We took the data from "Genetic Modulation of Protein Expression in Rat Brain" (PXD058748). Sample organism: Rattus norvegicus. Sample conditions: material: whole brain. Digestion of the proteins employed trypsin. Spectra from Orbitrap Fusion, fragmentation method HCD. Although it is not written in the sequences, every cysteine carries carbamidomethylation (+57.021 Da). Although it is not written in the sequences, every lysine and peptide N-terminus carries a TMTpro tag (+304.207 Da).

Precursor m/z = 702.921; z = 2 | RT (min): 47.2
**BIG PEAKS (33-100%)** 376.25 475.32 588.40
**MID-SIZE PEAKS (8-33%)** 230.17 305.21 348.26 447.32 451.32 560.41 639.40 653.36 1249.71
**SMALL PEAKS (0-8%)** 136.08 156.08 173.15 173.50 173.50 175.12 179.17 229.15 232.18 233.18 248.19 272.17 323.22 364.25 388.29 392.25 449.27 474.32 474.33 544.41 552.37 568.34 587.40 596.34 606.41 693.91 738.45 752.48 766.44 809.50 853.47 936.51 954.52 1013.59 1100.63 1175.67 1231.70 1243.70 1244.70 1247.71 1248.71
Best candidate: SGFGISTK
ID confidence: firm
Molecular formula: C51[13C]14H107N11[15N]4O18
Matched intensity: 21%
Bonds covered: 7 of 7
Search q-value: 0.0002
From protein: Fatty acid 2-hydroxylase (Fa2h, Q2LAM0)
Taxon: Rattus norvegicus
Order not shown by the fragments: none
Assigned peaks: 305.21: whole tag | 364.25: a1 | 392.25: b1 | 449.27: b2 | 451.32: y1 | 552.37: y2 | 568.34: a3 | 596.34: b3 | 639.40: y3 | 653.36: b4 | 693.91: parent-H2O 2+ | 738.45: a5 | 752.48: y4 | 766.44: b5 | 809.50: y5 | 853.47: b6 | 936.51: b7-H2O | 954.52: b7 | 1013.59: y7